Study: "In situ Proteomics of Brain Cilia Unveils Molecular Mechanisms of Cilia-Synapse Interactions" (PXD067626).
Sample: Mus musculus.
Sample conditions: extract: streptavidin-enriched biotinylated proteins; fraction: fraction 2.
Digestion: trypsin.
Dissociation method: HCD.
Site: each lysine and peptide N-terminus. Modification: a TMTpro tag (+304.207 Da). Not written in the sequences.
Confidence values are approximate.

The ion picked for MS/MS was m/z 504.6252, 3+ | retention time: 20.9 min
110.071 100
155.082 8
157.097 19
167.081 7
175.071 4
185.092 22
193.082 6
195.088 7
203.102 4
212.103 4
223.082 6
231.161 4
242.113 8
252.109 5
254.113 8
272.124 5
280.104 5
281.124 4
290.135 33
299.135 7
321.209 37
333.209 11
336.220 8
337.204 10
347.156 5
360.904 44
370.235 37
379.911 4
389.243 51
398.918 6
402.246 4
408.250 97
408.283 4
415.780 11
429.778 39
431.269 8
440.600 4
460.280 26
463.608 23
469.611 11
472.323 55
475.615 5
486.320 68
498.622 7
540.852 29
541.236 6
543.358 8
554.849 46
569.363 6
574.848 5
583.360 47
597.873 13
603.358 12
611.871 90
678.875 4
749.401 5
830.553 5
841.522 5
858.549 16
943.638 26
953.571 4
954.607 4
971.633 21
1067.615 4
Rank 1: RVLGQLHGGPSS
Chance of being right: 0.99
Alternatives: none found
Modified residues: only the fixed ones
Theoretical neutral mass: 1510.8541 Da
Mass error: -0.2 ppm
Cleavages seen: 7 of 11
Peptide ends: one end was not made by the enzyme
Peaks accounted for: 193.082 -> y2+ +SS, 290.135 -> y3+ +P, 347.156 -> y4+ +G, 541.236 -> y6+ +HG, 231.161 -> b1++ +R, 858.549 -> b5+, 429.778 -> b5++, 971.633 -> b6+ +L, 486.320 -> b6++, 554.849 -> b7++ +H, 583.360 -> b8++ +G, 611.871 -> b9++ +G, 175.071 -> y2-H2O+, 272.124 -> y3-H2O+, 543.358 -> b2-NH3+, 841.522 -> b5-NH3+, 954.607 -> b6-NH3+, 574.848 -> b8-NH3++, 603.358 -> b9-NH3++, 830.553 -> a5+, 943.638 -> a6+, 498.622 -> parent-H2O+++, 155.082 -> int GP, 157.097 -> int PS-CO, 167.081 -> int PS-H2O, 185.092 -> int PS, 195.088 -> int HG, 212.103 -> int GGP, 242.113 -> int GPS, 252.109 -> int HGG, 299.135 -> int GGPS, 110.071 -> Imm-H